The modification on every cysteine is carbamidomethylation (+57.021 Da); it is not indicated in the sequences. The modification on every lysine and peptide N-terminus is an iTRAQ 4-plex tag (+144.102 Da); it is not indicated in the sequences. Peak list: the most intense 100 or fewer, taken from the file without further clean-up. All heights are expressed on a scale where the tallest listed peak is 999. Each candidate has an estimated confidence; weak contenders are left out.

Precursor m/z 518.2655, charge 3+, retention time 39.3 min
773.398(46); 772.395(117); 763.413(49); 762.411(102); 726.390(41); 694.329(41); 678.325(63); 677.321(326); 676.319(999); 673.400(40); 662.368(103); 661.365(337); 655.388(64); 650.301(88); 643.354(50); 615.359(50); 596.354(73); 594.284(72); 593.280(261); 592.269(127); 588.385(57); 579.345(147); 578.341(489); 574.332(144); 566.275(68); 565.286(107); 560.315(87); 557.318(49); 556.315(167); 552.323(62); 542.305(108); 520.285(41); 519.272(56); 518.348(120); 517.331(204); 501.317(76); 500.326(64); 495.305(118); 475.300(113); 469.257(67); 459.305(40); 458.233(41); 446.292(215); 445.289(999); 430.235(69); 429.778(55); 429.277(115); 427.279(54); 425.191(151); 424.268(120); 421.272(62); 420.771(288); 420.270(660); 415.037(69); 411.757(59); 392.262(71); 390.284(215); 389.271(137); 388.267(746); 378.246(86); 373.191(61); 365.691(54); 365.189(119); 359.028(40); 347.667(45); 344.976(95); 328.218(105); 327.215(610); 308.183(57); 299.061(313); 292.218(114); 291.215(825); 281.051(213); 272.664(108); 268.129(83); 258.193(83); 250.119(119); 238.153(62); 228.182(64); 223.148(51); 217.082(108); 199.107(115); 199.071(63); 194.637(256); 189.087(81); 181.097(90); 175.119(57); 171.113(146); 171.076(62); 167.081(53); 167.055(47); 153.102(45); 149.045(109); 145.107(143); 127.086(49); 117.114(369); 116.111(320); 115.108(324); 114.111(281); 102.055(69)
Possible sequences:
* LS(ph)PATPTSEGPK: confident
Elemental formula: C59[13C]6H110N15[15N]2O24P; Theoretical neutral mass: 1551.7789 Da; Precursor mass error: -2.7 ppm; Share of listed intensity explained: 61%; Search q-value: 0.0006; Residues the ladder does not order: P3-A4
Fragment annotation: 102.055 [E immonium], 114.111 [reporter], 115.108 [reporter], 116.111 [reporter], 117.114 [reporter], 145.107 [intact tag], 171.076 [TS-H2O internal], 171.113 [TP-CO internal], 181.097 [TP-H2O internal], 189.087 [TS internal], 194.637 [y2++], 199.071 [SE-H2O internal], 199.107 [TP internal], 217.082 [SE internal], 223.148 [y3++], 258.193 [b1], 291.215 [y1], 292.218 [y1 isotope], 327.215 [b2-H3PO4], 328.218 [b2-H3PO4 isotope], 388.267 [y2], 389.271 [y2 isotope], 424.268 [b3-H3PO4], 425.191 [b2], 427.279 [y3-H2O], 430.235 [y7++], 445.289 [y3], 446.292 [y3 isotope], 495.305 [b4-H3PO4], 565.286 [a4], 574.332 [y4], 593.280 [b4], 594.284 [b4 isotope], 596.354 [b5-H3PO4], 643.354 [y5-H2O], 661.365 [y5], 662.368 [y5 isotope], 676.319 [b5-H2O], 677.321 [b5-H2O isotope], 678.325 [b5-H2O 2nd isotope], 694.329 [b5], 762.411 [y6], 763.413 [y6 isotope]

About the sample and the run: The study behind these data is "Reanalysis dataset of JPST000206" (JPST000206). The sample material stems from Homo sapiens. Sample details: strain: HCT116; material: cells; extract: IMAC phosphopeptide enrichment; itraq mix: metastatic clone (116, 117) and non-metastatic parent clone (114, 115). The sample was digested using trypsin. Instrument = LTQ Orbitrap Velos.